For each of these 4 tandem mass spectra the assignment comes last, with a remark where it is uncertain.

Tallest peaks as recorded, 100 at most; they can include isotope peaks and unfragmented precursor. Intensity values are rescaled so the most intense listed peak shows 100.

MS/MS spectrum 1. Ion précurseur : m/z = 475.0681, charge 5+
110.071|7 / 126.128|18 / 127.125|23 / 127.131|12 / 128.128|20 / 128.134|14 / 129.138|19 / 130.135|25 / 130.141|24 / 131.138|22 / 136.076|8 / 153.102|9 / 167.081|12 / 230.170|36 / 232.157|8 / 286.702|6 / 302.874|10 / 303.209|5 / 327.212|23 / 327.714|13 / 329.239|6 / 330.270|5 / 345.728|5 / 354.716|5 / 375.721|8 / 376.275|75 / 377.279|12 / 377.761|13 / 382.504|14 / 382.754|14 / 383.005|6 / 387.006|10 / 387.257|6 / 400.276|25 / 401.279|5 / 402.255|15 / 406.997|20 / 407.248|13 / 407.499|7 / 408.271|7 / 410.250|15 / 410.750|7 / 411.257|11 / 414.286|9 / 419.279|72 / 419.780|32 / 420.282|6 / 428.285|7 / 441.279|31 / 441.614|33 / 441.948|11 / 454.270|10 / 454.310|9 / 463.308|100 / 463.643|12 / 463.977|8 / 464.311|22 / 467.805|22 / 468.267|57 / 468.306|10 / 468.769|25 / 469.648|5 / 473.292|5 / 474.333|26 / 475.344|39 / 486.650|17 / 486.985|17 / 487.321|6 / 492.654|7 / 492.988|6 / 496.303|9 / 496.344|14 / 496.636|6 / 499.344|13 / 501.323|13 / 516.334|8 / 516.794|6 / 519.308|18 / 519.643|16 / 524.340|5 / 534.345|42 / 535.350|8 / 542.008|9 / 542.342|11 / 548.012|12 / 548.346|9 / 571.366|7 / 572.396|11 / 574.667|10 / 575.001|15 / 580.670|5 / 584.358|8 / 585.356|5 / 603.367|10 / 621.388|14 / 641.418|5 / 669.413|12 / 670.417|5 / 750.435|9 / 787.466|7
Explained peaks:
- 376.275: y1 +K[+229.1629]
- 463.308: y2 +S
- 232.157: y2++
- 534.345: y3 +A
- 329.239: b1 +[+229.1629]-V
- 400.276: b2 +A
- 499.344: b3 +V
- 377.761: b5++ +VR
- 468.267: b6++ +T[+79.9663]
- 516.794: b7++ +P
- 496.303: b9+++ +PK[+229.1629]
- 787.466: b10++ +S
- 516.334: y3-H2O
- 603.367: y4-H3PO4
- 621.388: y8-H3PO4++
- 419.279: b6-H3PO4++
- 467.805: b7-H3PO4++
- 230.170: cleaved tag
- 126.128: reporter ion
- 127.125: reporter ion
- 127.131: reporter ion
- 128.128: reporter ion
- 128.134: reporter ion
- 129.138: reporter ion
- 130.135: reporter ion
- 130.141: reporter ion
- 131.138: reporter ion
- 377.279: y1 isotope
- 401.279: b2 isotope
- 419.780: b6-H3PO4++ isotope
- 420.282: b6-H3PO4++ 2nd isotope
- 464.311: y2 isotope
- 468.306: b7-H3PO4++ isotope
- 468.769: b6++ isotope
- 496.636: b9+++ isotope
- 535.350: y3 isotope
Matches:
#1 [+229.1629]-VAVVRT[+79.9663]PPK[+229.1629]SPS[+79.9663]ASK[+229.1629]	more likely than not
#2 [+229.1629]-VAVVRT[+79.9663]PPK[+229.1629]S[+79.9663]PSASK[+229.1629]	less likely
Localization is not certain.
Observed mass: 2370.304 Da

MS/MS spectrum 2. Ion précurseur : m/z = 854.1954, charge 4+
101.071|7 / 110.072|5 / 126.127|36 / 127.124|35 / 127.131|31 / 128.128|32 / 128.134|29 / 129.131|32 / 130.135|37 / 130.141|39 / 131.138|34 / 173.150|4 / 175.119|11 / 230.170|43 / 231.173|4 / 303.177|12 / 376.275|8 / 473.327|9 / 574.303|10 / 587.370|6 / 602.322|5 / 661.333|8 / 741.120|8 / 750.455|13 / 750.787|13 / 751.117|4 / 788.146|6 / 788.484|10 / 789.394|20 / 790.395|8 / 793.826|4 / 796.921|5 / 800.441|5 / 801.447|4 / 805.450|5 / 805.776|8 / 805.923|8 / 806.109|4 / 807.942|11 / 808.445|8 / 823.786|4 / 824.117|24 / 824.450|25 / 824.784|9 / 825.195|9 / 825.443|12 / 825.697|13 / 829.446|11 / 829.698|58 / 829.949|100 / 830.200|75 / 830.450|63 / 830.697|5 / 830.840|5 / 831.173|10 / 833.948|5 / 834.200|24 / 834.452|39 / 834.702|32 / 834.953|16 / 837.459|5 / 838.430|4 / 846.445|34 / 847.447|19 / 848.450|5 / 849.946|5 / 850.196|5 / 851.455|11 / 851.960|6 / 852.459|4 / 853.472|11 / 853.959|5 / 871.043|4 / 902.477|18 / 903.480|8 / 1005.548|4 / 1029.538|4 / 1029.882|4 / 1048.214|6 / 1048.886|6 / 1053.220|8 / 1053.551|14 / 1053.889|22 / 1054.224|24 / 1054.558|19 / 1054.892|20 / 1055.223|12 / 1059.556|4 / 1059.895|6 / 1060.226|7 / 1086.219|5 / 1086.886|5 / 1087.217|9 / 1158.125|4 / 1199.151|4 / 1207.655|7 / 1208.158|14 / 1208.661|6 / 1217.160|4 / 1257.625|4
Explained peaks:
- 175.119: y1 +R
- 303.177: y3 +AG
- 602.322: y6 +GLE
- 846.445: y8 +PF
- 574.303: b3 +[+229.1629]-SQE
- 661.333: b4 +S
- 789.394: b5 +Q
- 902.477: b6 +L
- 1257.625: b9 +PEE
- 851.455: b11++ +SK[+229.1629]
- 807.942: y14-H3PO4++
- 1207.655: y19-H3PO4++
- 829.698: p-H3PO4++++
- 101.071: imm Q
- 230.170: cleaved tag
- 126.127: reporter ion
- 127.124: reporter ion
- 127.131: reporter ion
- 128.128: reporter ion
- 128.134: reporter ion
- 129.131: reporter ion
- 130.135: reporter ion
- 130.141: reporter ion
- 131.138: reporter ion
- 231.173: cleaved tag isotope
- 790.395: b5 isotope
- 808.445: y14-H3PO4++ isotope
- 829.949: p-H3PO4++++ isotope
- 830.200: p-H3PO4++++ 2nd isotope
- 830.450: p-H3PO4++++ 3rd isotope
- 847.447: y8 isotope
- 848.450: y8 2nd isotope
- 851.960: b11++ isotope
- 852.459: b11++ 2nd isotope
- 903.480: b6 isotope
- 1208.158: y19-H3PO4++ isotope
- 1208.661: y19-H3PO4++ 2nd isotope
Matches:
#1 [+229.1629]-SQESQLPEESK[+229.1629]PASSK[+229.1629]S[+79.9663]PFGLEAGR	highly likely
#2 [+229.1629]-SQESQLPEESK[+229.1629]PAS[+79.9663]SK[+229.1629]SPFGLEAGR	less likely
#3 [+229.1629]-SQESQLPEESK[+229.1629]PASS[+79.9663]K[+229.1629]SPFGLEAGR	less likely
Localization is not certain.
Mass error: +1.2 ppm
Backbone bonds with an ion: 10 of 24
Observed mass: 3412.752 Da

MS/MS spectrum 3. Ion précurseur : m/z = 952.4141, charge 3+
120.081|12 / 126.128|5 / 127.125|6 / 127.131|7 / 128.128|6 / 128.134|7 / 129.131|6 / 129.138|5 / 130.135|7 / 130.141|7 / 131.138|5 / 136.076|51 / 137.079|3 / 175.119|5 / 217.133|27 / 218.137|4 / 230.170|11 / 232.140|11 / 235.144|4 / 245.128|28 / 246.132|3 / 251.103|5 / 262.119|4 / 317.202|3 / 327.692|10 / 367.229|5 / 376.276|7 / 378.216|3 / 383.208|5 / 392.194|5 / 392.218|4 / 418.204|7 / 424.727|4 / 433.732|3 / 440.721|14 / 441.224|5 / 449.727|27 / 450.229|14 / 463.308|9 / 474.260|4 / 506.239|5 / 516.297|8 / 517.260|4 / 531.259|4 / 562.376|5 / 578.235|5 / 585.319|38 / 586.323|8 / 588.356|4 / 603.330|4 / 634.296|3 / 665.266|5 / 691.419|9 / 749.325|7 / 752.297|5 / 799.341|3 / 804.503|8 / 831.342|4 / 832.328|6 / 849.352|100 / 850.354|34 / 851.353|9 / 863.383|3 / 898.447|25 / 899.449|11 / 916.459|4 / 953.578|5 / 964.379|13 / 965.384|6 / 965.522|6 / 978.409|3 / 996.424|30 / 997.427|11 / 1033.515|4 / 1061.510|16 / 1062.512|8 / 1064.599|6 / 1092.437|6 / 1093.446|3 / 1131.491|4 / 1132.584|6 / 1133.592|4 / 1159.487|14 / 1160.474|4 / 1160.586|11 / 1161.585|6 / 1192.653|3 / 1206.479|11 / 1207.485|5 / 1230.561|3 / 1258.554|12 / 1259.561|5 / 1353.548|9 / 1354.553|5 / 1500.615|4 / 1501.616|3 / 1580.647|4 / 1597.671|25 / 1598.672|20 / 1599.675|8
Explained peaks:
- 175.119: y1 +R
- 232.140: y2 +G
- 418.204: y4 +GE
- 578.235: y5 +C[+57.0215]
- 665.266: y6 +S
- 752.297: y7 +S
- 849.352: y8 +P
- 964.379: y9 +D
- 1092.437: y10 +Q
- 1206.479: y11 +N
- 1353.548: y12 +F
- 1500.615: y13 +F
- 1597.671: y14 +P
- 799.341: y14++
- 317.202: b1 +[+229.1629]-S
- 516.297: b3 +QA
- 996.424: b7
- 1159.487: b8 +Y
- 1258.554: b9 +V
- 831.342: y8-H2O
- 832.328: y8-NH3
- 1580.647: y14-NH3
- 585.319: b4-H3PO4
- 863.383: b6-H2O
- 898.447: b7-H3PO4
- 978.409: b7-H2O
- 1061.510: b8-H3PO4
- 1160.586: b9-H3PO4
- 1131.491: a8
- 1230.561: a9
- 217.133: internal-PF-CO
- 245.128: internal-PF
- 262.119: internal-FN
- 392.194: internal-PFF
- 506.239: internal-PFFN
- 634.296: internal-PFFNQ
- 749.325: internal-PFFNQD
- 120.081: imm F
- 136.076: imm Y
- 230.170: cleaved tag
- 126.128: reporter ion
- 127.125: reporter ion
- 127.131: reporter ion
- 128.128: reporter ion
- 128.134: reporter ion
- 129.131: reporter ion
- 129.138: reporter ion
- 130.135: reporter ion
- 130.141: reporter ion
- 131.138: reporter ion
- 137.079: imm Y isotope
- 218.137: internal-PF-CO isotope
- 246.132: internal-PF isotope
- 586.323: b4-H3PO4 isotope
- 850.354: y8 isotope
- 851.353: y8 2nd isotope
- 899.449: b7-H3PO4 isotope
- 965.384: y9 isotope
- 997.427: b7 isotope
- 1062.512: b8-H3PO4 isotope
- 1093.446: y10 isotope
- 1161.585: b9-H3PO4 isotope
- 1207.485: y11 isotope
- 1259.561: b9 isotope
- 1354.553: y12 isotope
- 1501.616: y13 isotope
- 1598.672: y14 isotope
- 1599.675: y14 2nd isotope
Matches:
#1 [+229.1629]-SQAS[+79.9663]PTDYVPFFNQDPSSC[+57.0215]GEGR	almost certain
Mass error: +3.4 ppm
Backbone bonds with an ion: 17 of 22
Observed mass: 2854.220 Da

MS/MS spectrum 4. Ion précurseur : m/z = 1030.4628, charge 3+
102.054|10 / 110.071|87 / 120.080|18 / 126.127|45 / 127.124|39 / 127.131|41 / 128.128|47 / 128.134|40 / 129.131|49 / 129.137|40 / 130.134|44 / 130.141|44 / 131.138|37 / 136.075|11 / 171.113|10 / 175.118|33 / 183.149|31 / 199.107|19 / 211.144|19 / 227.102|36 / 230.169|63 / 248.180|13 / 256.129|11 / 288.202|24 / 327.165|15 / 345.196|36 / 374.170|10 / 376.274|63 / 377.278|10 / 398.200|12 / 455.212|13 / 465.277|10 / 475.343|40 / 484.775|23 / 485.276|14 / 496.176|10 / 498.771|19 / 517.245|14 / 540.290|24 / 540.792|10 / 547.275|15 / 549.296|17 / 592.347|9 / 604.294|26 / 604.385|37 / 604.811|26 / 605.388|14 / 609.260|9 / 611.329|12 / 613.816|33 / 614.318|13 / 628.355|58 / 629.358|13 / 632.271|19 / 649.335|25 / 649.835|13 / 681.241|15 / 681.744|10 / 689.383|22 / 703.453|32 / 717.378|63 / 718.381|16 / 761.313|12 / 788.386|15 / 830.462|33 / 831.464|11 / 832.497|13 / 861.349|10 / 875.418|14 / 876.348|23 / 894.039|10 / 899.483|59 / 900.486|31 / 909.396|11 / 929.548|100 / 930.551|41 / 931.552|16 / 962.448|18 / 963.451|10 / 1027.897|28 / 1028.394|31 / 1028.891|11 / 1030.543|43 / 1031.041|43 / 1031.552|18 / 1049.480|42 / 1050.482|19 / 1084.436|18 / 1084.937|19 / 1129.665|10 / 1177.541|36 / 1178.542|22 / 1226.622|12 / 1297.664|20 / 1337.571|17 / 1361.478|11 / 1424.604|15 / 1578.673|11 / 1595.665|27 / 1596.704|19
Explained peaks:
- 175.118: y1 +R
- 288.202: y2 +L
- 628.355: y5 +PGW
- 788.386: y6 +C[+57.0215]
- 875.418: y7 +S
- 962.448: y8 +S
- 1049.480: y9 +S
- 1177.541: y11 +GA
- 1337.571: y12 +C[+57.0215]
- 1424.604: y13 +S
- 1595.665: y15 +GN
- 547.275: b3 +[+229.1629]-GME
- 604.294: b4 +G
- 717.378: b5 +L
- 830.462: b6 +I
- 611.329: y5-NH3
- 761.313: y14-NH3++
- 899.483: b7-H3PO4
- 1226.622: b10-H3PO4
- 1297.664: b11-H3PO4
- 689.383: a5
- 102.054: imm E
- 230.169: cleaved tag
- 126.127: reporter ion
- 127.124: reporter ion
- 127.131: reporter ion
- 128.128: reporter ion
- 128.134: reporter ion
- 129.131: reporter ion
- 129.137: reporter ion
- 130.134: reporter ion
- 130.141: reporter ion
- 131.138: reporter ion
- 629.358: y5 isotope
- 718.381: b5 isotope
- 831.464: b6 isotope
- 900.486: b7-H3PO4 isotope
- 963.451: y8 isotope
- 1050.482: y9 isotope
- 1178.542: y11 isotope
Matches:
#1 [+229.1629]-GMEGLIS[+79.9663]PTEAVGNSC[+57.0215]GASSSC[+57.0215]PGWLR	almost certain
Mass error: +0.3 ppm
Backbone bonds with an ion: 15 of 26
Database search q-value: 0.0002
Observed mass: 3088.367 Da

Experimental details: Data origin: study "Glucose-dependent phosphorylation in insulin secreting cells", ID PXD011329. Sample source (organism): Rattus norvegicus. The peptides result from digestion with trypsin. Note that the instrument was LTQ Orbitrap Elite.